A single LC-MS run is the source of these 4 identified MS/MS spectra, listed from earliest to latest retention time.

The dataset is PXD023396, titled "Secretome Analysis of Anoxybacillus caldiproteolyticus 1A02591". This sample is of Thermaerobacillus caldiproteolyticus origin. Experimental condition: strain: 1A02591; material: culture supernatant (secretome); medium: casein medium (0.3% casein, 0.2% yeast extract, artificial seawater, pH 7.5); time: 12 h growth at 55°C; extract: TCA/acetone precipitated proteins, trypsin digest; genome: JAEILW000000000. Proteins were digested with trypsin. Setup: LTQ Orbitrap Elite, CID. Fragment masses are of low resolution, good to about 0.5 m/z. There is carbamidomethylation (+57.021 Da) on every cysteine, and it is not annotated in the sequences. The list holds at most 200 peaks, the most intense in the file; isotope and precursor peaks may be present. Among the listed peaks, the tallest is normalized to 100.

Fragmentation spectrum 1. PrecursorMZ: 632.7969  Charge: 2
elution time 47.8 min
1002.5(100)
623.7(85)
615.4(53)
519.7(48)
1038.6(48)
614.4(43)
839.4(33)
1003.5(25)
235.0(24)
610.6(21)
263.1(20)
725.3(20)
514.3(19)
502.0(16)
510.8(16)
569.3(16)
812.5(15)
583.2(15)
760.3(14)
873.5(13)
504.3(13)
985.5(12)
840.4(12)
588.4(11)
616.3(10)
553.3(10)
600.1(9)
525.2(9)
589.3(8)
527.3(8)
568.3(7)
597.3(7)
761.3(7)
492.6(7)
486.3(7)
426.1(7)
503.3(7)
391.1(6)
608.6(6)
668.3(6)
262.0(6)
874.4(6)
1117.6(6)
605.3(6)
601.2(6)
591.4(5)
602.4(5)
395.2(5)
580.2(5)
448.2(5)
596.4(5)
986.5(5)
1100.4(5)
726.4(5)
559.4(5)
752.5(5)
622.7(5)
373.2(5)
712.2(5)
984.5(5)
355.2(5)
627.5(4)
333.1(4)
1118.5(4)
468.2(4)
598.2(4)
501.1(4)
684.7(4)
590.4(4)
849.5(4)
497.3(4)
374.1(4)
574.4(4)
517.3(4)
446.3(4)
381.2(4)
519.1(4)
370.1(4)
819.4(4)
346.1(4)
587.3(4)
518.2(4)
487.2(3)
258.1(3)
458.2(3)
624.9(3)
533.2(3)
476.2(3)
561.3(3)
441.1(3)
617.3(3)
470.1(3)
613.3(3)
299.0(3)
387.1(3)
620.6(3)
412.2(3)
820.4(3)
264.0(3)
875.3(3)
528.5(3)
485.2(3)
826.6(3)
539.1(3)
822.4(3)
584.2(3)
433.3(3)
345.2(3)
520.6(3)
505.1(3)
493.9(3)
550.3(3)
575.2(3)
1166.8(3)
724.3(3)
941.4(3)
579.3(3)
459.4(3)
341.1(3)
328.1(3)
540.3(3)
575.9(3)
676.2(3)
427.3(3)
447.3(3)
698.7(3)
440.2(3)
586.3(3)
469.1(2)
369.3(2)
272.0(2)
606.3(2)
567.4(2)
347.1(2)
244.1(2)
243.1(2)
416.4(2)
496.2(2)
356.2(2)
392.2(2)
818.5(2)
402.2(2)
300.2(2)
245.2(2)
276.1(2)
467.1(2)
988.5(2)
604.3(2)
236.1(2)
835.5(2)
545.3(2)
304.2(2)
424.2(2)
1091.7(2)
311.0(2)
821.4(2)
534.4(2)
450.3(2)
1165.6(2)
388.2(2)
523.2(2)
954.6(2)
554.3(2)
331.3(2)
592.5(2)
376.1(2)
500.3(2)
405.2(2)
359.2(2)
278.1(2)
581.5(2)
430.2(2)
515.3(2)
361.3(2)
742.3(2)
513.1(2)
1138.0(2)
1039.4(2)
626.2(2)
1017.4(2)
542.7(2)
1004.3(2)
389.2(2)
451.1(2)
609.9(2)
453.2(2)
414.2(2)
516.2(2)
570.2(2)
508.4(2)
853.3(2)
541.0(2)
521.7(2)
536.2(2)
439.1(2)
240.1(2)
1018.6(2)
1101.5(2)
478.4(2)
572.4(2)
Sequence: M(ox)NELEQNLEK with an M+1 precursor
Confidence: fairly confident, 95%
Competing matches: none found
Elemental formula: C51H86N14O21S | Backbone bonds with an ion: 5 of 9 | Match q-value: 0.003 | Source protein: Aminopeptidase (HNR31_001884, A0A7W0C037) | Protein positions: 1-10
Assigned peaks: 1002.5 -> y8 | 623.7 -> p-18^2 | 615.4 -> b5-18 | 614.4 -> y5-17 | 1003.5 -> y8 isotope | 502.0 -> y8^2 | 760.3 -> y6 | 873.5 -> y7 | 504.3 -> b4 | 985.5 -> y8-17 | 616.3 -> b5-18 isotope | 503.3 -> y4 | 391.1 -> b3 | 262.0 -> b2 | 874.4 -> y7 isotope | 986.5 -> y8-17 isotope | 373.2 -> b3-18 | 505.1 -> b4 isotope | 244.1 -> b2-18 | 392.2 -> b3 isotope | 276.1 -> y2 | 988.5 -> b8

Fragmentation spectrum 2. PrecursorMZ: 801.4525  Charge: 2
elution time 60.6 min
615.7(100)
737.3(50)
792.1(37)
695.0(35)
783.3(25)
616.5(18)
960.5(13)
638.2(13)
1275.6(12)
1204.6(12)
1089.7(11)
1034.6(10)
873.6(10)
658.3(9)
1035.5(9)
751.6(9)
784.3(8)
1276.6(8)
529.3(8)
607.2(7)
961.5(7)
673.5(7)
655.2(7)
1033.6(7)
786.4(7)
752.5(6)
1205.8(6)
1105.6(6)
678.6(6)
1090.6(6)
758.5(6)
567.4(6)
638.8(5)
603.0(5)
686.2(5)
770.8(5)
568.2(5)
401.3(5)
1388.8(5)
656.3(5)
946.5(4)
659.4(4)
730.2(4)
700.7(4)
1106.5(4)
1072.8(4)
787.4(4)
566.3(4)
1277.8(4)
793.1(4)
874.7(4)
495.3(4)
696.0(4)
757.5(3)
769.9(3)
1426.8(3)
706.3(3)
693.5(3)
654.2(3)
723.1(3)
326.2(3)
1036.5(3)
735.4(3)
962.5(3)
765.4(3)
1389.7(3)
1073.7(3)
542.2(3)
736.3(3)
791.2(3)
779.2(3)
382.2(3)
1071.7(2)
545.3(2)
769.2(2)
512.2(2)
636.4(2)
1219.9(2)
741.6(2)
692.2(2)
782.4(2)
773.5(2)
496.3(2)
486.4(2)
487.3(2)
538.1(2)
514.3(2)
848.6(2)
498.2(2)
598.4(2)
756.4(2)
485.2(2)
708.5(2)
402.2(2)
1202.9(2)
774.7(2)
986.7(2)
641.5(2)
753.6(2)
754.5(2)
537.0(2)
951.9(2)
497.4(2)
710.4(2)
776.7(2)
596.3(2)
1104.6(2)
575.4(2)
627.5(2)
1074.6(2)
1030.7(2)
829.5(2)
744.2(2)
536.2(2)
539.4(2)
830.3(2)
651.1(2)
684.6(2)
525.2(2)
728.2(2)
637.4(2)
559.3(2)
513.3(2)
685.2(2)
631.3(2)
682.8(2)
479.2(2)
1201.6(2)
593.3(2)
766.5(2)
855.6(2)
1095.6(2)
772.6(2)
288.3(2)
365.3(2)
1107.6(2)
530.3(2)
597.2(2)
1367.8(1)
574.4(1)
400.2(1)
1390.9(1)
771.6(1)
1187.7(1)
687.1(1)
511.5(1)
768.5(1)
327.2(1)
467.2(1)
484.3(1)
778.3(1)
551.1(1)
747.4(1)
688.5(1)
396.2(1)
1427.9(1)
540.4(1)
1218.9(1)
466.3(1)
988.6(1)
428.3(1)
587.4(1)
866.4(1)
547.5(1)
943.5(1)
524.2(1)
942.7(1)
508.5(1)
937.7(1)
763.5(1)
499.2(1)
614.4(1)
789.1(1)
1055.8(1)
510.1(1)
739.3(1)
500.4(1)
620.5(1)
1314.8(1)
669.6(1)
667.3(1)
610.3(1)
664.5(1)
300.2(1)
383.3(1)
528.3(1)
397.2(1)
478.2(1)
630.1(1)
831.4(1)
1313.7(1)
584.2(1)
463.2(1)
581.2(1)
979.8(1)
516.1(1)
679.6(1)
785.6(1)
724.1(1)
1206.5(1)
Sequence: VLIADESSKEQLIR with an M+1 precursor
Confidence: confident, 99%
Competing matches: none found
Elemental formula: C69H121N19O24 | Backbone bonds with an ion: 12 of 13 | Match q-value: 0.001 | Source protein: Mannitol-1-phosphate 5-dehydrogenase (mtlD, A0A7V9Z8V6) | Protein positions: 48-61
Assigned peaks: 792.1 -> p-18^2 | 695.0 -> y12^2 | 960.5 -> y8 | 638.2 -> y11^2 | 1275.6 -> y11 | 1204.6 -> y10 | 1089.7 -> y9 | 873.6 -> y7 | 658.3 -> y5 | 751.6 -> y13^2 | 1276.6 -> y11 isotope | 529.3 -> y4 | 961.5 -> y8 isotope | 786.4 -> y6 | 1205.8 -> y10 isotope | 1090.6 -> y9 isotope | 401.3 -> y3 | 659.4 -> y5 isotope | 874.7 -> y7 isotope | 1426.8 -> b13 | 326.2 -> b3 | 545.3 -> y9^2 | 512.2 -> b5 | 530.3 -> y4 isotope | 1427.9 -> b13 isotope

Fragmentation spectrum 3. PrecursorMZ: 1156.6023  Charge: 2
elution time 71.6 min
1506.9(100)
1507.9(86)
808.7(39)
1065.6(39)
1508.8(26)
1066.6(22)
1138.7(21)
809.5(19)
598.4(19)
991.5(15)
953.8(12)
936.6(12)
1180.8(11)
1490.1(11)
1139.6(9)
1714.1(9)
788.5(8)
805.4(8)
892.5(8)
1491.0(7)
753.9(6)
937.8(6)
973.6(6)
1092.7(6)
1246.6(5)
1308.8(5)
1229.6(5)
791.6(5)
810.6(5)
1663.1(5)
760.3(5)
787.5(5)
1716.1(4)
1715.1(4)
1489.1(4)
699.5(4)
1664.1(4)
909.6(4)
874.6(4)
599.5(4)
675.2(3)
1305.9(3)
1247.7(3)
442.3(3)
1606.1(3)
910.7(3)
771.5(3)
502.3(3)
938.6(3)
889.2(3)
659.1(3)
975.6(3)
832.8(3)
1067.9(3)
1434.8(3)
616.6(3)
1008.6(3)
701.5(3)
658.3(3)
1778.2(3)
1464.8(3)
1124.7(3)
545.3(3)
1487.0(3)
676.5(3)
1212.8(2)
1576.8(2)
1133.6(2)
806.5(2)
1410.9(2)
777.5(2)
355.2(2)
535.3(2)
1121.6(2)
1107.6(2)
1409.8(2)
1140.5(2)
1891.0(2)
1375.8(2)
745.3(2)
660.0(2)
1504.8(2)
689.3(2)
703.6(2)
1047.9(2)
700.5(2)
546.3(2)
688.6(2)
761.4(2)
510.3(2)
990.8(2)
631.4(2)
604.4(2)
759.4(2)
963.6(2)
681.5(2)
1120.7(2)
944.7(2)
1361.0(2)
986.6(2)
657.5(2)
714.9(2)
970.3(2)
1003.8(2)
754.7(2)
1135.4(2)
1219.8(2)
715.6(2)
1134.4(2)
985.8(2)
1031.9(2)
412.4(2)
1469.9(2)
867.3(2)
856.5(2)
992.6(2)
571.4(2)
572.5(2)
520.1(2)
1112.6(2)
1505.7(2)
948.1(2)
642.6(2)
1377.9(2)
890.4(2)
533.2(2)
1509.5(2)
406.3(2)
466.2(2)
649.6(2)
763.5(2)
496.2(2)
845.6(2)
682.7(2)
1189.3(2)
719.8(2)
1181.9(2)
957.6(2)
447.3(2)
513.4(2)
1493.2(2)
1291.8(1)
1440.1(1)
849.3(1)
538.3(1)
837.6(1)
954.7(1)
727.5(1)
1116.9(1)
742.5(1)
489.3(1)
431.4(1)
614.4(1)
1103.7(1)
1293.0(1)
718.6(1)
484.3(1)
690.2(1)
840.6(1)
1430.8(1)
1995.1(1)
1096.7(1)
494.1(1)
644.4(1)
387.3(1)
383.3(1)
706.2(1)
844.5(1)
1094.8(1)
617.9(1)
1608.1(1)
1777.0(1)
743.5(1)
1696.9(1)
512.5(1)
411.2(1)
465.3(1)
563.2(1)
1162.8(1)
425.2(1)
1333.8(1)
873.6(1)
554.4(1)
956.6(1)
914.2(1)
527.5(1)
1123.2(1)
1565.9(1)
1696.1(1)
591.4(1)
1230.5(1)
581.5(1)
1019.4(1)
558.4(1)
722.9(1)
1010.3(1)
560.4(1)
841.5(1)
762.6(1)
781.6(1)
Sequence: YLEENGVPTQDEKPIPNVIR with an M+1 precursor
Confidence: confident, 99%
Competing matches: none found
Elemental formula: C102H163N27O34 | Backbone bonds with an ion: 10 of 19 | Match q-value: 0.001 | Source protein: Catechol 2,3-dioxygenase-like lactoylglutathione lyase family enzyme (HNR31_001894, A0A7W0BY06) | Protein positions: 86-105
Assigned peaks: 1506.9 -> y13 | 1507.9 -> y13 isotope | 808.7 -> y7 | 1065.6 -> y9 | 1066.6 -> y9 isotope | 809.5 -> y7 isotope | 598.4 -> y5 | 953.8 -> y17^2 | 936.6 -> y8 | 1180.8 -> y10 | 788.5 -> b7-17 | 805.4 -> b7 | 753.9 -> y13^2 | 1246.6 -> b11 | 1308.8 -> y11 | 1229.6 -> b11-17 | 791.6 -> y7-17 | 787.5 -> b7-18 | 599.5 -> y5 isotope | 1247.7 -> b11 isotope | 806.5 -> b7 isotope | 1410.9 -> y12 isotope | 535.3 -> b4 | 1409.8 -> y12 | 689.3 -> b6-17 | 1181.9 -> y10 isotope | 1230.5 -> b11-17 isotope

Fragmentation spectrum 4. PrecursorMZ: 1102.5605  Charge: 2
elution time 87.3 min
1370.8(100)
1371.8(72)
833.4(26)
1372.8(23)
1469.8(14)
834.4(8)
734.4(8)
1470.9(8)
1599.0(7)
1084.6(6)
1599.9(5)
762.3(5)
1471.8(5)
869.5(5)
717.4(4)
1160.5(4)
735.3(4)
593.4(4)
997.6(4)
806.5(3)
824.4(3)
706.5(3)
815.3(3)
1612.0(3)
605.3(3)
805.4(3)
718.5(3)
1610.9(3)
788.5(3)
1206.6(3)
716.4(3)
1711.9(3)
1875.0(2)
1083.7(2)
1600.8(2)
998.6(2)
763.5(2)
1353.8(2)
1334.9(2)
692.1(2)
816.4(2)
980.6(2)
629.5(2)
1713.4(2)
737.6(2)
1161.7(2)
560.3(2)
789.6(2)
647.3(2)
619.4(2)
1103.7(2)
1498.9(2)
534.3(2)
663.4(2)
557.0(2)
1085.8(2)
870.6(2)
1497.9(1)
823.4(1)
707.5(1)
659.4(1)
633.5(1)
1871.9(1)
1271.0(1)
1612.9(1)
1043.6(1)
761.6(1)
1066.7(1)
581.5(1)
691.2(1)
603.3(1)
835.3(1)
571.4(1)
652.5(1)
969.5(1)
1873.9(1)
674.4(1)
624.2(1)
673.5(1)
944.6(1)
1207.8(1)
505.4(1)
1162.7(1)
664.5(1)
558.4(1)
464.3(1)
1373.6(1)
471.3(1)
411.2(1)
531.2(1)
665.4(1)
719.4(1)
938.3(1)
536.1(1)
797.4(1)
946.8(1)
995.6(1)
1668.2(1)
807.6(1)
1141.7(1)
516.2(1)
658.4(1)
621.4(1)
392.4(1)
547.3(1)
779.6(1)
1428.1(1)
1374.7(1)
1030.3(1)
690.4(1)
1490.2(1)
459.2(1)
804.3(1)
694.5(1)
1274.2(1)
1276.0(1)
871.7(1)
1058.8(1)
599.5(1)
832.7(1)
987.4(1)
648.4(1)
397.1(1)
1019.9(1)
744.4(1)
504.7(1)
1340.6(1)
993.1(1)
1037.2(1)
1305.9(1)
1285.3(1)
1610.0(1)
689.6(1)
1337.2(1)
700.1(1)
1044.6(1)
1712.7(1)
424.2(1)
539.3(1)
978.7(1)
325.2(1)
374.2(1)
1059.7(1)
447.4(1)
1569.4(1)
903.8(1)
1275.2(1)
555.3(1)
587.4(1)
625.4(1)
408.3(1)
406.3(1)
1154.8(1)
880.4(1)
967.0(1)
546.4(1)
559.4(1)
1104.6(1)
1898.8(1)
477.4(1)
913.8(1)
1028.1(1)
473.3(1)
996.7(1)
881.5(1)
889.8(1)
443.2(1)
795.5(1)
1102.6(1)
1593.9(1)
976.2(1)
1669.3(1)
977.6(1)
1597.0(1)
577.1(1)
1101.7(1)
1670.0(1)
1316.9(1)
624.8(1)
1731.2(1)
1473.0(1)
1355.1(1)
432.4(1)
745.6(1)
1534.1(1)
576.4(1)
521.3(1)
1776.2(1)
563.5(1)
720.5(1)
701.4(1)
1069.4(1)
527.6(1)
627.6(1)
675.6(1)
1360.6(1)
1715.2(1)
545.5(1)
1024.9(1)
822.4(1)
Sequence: AAADYLEVPLYQYLGGFNAK with an M+1 precursor
Confidence: confident, 99%
Competing matches: none found
Elemental formula: C104H151N23O30 | Backbone bonds with an ion: 9 of 19 | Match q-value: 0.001 | Source protein: Enolase (eno, A0A7W0BZ67) | Protein positions: 121-140
Assigned peaks: 1370.8 -> y12 | 1371.8 -> y12 isotope | 833.4 -> b8 | 1469.8 -> y13 | 834.4 -> b8 isotope | 734.4 -> b7 | 1470.9 -> y13 isotope | 1599.0 -> y14 | 1599.9 -> y14 isotope | 869.5 -> y8 | 717.4 -> b7-17 | 735.3 -> b7 isotope | 593.4 -> y6 | 997.6 -> y9 | 706.5 -> y7 | 815.3 -> b8-18 | 1612.0 -> b14 isotope | 605.3 -> b6 | 805.4 -> a8 | 1610.9 -> b14 | 1206.6 -> b11 | 716.4 -> b7-18 | 1711.9 -> y15 | 1875.0 -> y16 | 998.6 -> y9 isotope | 1353.8 -> y12-17 | 1334.9 -> b12 | 980.6 -> y9-17 | 870.6 -> y8 isotope | 707.5 -> y7 isotope | 1207.8 -> b11 isotope | 1712.7 -> y15 isotope